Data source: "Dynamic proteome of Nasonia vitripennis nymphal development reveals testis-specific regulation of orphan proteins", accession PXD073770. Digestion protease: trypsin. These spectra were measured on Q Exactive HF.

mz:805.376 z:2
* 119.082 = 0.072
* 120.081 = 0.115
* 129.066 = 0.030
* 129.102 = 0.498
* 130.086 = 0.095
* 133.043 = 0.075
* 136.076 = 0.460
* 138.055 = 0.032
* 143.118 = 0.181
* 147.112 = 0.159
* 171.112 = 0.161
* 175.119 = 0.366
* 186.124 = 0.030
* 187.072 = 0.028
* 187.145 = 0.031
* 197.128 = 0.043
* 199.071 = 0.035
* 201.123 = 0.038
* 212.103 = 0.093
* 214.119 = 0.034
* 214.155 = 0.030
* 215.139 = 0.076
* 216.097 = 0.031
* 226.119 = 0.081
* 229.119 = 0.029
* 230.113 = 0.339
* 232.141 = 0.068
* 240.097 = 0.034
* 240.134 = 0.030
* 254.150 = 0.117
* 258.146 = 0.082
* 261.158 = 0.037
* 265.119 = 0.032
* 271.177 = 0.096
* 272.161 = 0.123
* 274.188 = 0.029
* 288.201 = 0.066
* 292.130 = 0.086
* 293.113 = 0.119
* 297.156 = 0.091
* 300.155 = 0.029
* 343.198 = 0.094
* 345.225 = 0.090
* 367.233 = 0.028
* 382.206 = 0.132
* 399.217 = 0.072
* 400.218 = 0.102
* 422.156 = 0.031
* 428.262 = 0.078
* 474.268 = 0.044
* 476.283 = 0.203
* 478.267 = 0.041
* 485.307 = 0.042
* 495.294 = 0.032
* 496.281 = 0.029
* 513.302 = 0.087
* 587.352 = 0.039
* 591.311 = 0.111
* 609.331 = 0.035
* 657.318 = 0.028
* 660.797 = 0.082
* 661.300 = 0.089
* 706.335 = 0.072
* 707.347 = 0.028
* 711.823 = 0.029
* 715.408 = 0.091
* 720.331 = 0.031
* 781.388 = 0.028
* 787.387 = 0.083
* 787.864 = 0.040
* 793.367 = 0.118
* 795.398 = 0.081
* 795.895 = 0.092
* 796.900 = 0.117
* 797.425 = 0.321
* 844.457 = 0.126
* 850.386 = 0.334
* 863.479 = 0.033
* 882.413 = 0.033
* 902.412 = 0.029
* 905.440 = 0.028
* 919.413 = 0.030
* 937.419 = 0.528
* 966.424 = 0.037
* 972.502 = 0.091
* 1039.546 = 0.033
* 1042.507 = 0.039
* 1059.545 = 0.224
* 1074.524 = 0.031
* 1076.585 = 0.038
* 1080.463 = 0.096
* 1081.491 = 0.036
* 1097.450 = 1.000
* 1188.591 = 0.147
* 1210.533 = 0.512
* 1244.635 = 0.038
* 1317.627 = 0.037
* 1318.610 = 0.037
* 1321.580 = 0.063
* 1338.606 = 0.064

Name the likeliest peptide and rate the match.
- GLTQLC[Carbamidomethyl]SGSDDSTIR (prob. 99%)

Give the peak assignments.
133.043 = imm. C(cam); 143.118 = a2; 171.112 = b2; 175.119 = y1; 187.145 = internal LT-CO; 197.128 = internal LT-H2O; 212.103 = internal TQ-H2O; 215.139 = internal LT; 230.113 = internal TQ; 254.150 = b3-H2O; 271.177 = y2-NH3; 272.161 = b3; 288.201 = y2; 343.198 = internal LTQ; 382.206 = b4-H2O; 400.218 = b4; 476.283 = y4; 485.307 = a5; 495.294 = b5-H2O; 496.281 = b5-NH3; 513.302 = b5; 591.311 = y5; 660.797 = y12-H2O 2+; 661.300 = y12-H2O 2+ M+1; 706.335 = y6; 720.331 = y13 2+; 793.367 = y7; 850.386 = y8; 919.413 = y9-H2O; 937.419 = y9; 1097.450 = y10; 1210.533 = y11; 1321.580 = y12-NH3; 1338.606 = y12

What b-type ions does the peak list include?
b2, b3, b4 and b5.

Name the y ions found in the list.
y1, y2, y4, y5, y6, y7, y8, y9, y10, y11, y12 and y13.

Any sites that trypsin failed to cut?
No missed cleavages.